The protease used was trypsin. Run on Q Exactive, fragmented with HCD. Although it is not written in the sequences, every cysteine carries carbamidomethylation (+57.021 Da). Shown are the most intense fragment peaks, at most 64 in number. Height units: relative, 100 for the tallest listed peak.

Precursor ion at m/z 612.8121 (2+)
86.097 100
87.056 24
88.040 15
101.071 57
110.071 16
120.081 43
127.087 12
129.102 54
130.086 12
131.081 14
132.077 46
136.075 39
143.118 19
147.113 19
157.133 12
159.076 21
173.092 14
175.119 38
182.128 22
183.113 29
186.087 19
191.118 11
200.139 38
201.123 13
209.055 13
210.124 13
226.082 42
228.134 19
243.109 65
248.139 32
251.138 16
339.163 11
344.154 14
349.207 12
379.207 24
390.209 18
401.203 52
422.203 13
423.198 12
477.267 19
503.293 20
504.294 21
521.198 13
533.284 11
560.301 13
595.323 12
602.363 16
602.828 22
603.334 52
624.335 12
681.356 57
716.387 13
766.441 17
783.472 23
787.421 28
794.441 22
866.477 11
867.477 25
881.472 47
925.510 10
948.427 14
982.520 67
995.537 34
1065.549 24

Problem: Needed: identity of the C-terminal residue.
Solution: Lysine, written K.

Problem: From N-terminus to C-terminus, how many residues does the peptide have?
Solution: The peptide has 12 residues.

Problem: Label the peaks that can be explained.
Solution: immonium L/I 86.097 | y10 982.520 | b2 243.109 | y7 681.356 | immonium Q 101.071 | y1-H2O 129.102 | y9 881.472 | immonium F 120.081 | b2-NH3 226.082 | a1 87.056 | y8 794.441 | y1 147.113 | y5 477.267 | b3 344.154 | y1-NH3 130.086 | y6 624.335 | y3 349.207

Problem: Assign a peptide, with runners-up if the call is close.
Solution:
  NQTSLGFGATTK - 99%

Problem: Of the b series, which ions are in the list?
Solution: b2 and b3.

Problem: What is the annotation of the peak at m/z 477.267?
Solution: The ion y5 accounts for m/z 477.267: the last 5 residues (GATTK), charge 1+.

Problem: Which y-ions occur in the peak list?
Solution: y1, y3, y5, y6, y7, y8, y9 and y10.

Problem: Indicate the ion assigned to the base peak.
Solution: That's immonium L/I at m/z 86.097, in other words the immonium ion of leucine or isoleucine.